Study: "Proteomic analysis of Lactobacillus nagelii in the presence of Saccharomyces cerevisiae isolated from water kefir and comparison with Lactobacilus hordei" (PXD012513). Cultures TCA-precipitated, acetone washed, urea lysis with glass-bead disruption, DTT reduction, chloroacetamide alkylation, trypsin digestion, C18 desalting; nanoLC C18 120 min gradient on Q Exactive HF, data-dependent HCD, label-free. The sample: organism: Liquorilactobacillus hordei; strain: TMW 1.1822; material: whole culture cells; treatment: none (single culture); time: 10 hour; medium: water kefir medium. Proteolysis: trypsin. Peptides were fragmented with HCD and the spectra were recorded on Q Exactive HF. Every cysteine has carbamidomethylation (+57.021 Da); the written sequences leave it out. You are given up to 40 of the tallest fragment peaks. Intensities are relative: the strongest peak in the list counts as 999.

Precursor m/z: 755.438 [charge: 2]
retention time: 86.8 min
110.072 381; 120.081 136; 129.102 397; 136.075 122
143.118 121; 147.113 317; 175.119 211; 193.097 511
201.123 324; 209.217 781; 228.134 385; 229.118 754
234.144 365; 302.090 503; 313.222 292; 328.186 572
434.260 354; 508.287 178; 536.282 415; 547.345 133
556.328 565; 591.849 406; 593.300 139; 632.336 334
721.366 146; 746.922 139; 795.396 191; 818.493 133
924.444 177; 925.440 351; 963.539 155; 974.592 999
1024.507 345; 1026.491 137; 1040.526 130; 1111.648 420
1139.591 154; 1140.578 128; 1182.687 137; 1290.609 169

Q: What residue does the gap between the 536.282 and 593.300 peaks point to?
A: The two peaks differ by 57.018; this matches glycine (G), residue mass 57.021.

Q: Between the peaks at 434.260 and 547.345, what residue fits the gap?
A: With a residue mass of 113.084, leucine or isoleucine (L/I) matches the gap of 113.085.

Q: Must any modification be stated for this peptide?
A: None.

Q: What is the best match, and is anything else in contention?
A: {"DLVAHGVTGIISLSK": "confident"}

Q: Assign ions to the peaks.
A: 110.07 -> Imm-H, 129.10 -> y(1)-H2O+, 147.11 -> y(1)+, 201.12 -> a(2)+, 229.12 -> b(2)+, 234.14 -> y(2)+, 328.19 -> b(3)+, 434.26 -> y(4)+, 508.29 -> a(5)+, 536.28 -> b(5)+, 547.35 -> y(5)+, 556.33 -> y(11)++, 591.85 -> y(12)++, 593.30 -> b(6)+, 746.92 -> parent-NH3++, 818.49 -> y(8)+, 974.59 -> y(10)+, 1111.65 -> y(11)+, 1182.69 -> y(12)+